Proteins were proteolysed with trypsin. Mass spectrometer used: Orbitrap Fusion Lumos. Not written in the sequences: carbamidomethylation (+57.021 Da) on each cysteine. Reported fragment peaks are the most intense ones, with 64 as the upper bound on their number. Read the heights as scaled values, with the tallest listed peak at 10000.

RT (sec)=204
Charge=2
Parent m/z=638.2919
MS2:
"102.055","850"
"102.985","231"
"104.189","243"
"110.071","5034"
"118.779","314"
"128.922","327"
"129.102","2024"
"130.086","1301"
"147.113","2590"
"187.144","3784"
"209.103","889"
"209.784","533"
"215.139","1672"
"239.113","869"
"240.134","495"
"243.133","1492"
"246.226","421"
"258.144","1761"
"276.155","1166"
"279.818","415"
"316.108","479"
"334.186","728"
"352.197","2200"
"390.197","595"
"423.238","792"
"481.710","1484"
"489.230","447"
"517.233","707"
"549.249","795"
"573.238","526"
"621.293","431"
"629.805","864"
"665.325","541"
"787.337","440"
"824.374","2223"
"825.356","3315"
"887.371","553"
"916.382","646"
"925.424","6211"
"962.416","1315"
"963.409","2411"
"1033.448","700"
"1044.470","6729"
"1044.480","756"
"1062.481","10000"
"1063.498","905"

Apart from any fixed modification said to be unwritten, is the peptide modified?
Negative.

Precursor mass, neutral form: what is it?
In daltons, 1274.569, from (m/z − 1.00728) × 2.

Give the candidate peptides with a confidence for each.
{"IEAHCFQNEK": "99%"}

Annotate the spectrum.
147.113: y1
276.155: y2
390.197: y3
665.325: y5
825.356: y6
962.416: y7
481.710: y7^2+
1033.448: y8
517.233: y8^2+
243.133: b2
129.102: y1-18
130.086: y1-17
258.144: y2-18
573.238: y9-17^2+
215.139: a2
102.055: E immonium
110.071: H immonium
Likely interfering peptide: TIHTFQGSEEK/2 at m/z 638.81, with b3 352.197, y5 549.249, y7 824.374, y8 925.424, y9 1062.481